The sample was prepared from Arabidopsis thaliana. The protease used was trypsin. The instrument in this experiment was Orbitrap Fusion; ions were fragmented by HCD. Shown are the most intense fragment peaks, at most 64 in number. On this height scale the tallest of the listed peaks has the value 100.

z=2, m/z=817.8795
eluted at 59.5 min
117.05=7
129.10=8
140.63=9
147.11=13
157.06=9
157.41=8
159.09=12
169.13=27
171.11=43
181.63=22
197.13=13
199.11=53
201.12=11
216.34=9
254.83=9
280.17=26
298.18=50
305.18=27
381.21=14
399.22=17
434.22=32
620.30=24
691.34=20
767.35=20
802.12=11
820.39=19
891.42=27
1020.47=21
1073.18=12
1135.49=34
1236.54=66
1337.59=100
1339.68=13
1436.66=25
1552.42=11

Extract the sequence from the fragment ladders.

From precursor m/z 817.8795 and charge 2+, the neutral mass comes to 1633.744 Da.

With water plus a proton (19.018) as the starting point, the y ladder from the C-terminus reads:
y1 147.11: +128.09 = K
y3 305.18: +158.07 = a gap (could be A + S, or G + T, in either order)
y4 434.22: +129.04 = E
y5 620.30: +186.08 = W
y6 691.34: +71.04 = A
y7 820.39: +129.05 = E
y8 891.42: +71.03 = A
y9 1020.47: +129.05 = E
y10 1135.49: +115.02 = D
y11 1236.54: +101.05 = T
y12 1337.59: +101.05 = T
y13 1436.66: +99.07 = V
From the last y ion to the intact peptide (MH+): 198.09 = a gap (could be P + T, in either order)

b ions: N-terminus first, starting mass one proton (1.007):
b2 199.11: +198.10 = a gap (could be P + T, in either order)
b3 298.18: +99.07 = V
b4 399.22: +101.04 = T

Putting the steps together: [198.10]VTTDEAEAWE[158.07]K. This is not a full sequence.

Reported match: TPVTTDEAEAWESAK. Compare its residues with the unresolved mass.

The gap of 198.10 is TP, calculated 198.100.
The gap of 158.07 is SA, calculated 158.069.
Total: 1633.747 Da calculated, 1633.744 Da from the precursor.

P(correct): 99%
Peak annotations: y1 147.11 | y3 305.18 | y4 434.22 | y5 620.30 | y6 691.34 | y7 820.39 | y8 891.42 | y9 1020.47 | y10 1135.49 | y11 1236.54 | y12 1337.59 | y13 1436.66 | y14^2+ 767.35 | b2 199.11 | b3 298.18 | b4 399.22 | y1-H2O 129.10 | y2-NH3 201.12 | b3-H2O 280.17 | b4-H2O 381.21 | a2 171.11 | internal-PV-CO 169.13 | internal-PV 197.13 | imm W 159.09